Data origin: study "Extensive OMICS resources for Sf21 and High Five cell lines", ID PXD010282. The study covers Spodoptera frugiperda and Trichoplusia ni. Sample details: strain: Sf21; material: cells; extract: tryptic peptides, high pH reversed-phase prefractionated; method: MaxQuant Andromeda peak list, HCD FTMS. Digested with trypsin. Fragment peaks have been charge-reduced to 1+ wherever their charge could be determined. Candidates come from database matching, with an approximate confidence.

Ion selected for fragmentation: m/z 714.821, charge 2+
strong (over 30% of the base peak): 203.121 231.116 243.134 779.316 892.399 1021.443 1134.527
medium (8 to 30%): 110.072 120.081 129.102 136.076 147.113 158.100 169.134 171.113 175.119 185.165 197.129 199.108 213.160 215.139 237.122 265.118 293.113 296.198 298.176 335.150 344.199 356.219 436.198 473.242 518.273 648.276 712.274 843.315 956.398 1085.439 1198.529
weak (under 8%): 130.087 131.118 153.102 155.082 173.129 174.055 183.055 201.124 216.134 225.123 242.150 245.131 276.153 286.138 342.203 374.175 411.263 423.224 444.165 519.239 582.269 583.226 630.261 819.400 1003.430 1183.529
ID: MVLELMEM[Oxidation]TC[Carbamidomethyl]R
Assignment confidence: firm, 99%
Not ruled out: -
Molecular formula: C57H101N15O19S4
Explained intensity: 53%
Backbone bonds with an ion: 9 of 10
Order not shown by the fragments: M1-V2
Peak identities:
175.119 → y1 +R
335.150 → y2 +C[Carbamidomethyl]
436.198 → y3 +T
583.226 → y4 +M[Oxidation]
712.274 → y5 +E
843.315 → y6 +M
956.398 → y7 +L
1085.439 → y8 +E
1198.529 → y9 +L
231.116 → b2 +MV
344.199 → b3 +L
473.242 → b4 +E
648.276 → y5-CH4SO
779.316 → y6-CH4SO
892.399 → y7-CH4SO
1021.443 → y8-CH4SO
1134.527 → y9-CH4SO
203.121 → a2
342.203 → internal VLE
356.219 → internal LEL
374.175 → internal ELM